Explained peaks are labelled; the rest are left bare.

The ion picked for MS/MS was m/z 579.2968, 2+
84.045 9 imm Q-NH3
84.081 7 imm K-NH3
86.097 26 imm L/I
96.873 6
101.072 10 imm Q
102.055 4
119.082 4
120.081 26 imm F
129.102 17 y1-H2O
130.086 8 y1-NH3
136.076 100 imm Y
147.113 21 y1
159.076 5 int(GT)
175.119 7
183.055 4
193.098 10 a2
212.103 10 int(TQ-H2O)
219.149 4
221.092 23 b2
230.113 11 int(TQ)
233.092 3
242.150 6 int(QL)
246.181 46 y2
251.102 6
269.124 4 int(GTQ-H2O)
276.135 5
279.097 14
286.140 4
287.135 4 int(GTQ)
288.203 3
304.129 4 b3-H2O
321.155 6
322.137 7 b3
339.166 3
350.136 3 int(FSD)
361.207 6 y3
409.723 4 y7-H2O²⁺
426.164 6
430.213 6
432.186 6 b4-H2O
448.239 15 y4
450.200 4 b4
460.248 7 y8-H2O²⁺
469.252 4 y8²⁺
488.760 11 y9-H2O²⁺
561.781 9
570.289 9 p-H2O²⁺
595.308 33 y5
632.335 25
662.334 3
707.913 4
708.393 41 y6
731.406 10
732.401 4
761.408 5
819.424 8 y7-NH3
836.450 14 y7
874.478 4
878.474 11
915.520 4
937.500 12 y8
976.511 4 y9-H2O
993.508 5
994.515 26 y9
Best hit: YGTQLFSDVK - 99%
Mods: none
Chemical formula: C53H80N12O17
Theoretical neutral mass: 1156.5764 Da
Mass error: +2.3 ppm
Explained intensity: 77%
Precursor neutral mass: 1156.579 Da
Termini: one end was not made by the enzyme

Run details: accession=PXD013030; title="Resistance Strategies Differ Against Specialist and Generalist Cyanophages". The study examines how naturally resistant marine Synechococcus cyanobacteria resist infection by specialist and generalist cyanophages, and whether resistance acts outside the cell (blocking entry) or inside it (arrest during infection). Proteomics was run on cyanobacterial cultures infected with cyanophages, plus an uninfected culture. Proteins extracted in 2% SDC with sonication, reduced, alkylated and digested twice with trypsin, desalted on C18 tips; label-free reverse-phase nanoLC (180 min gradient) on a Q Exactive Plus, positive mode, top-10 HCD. Conditions of this sample: organism: Synechococcus; treatment: cyanophage infection. Digestion: trypsin. Fragmentation by HCD.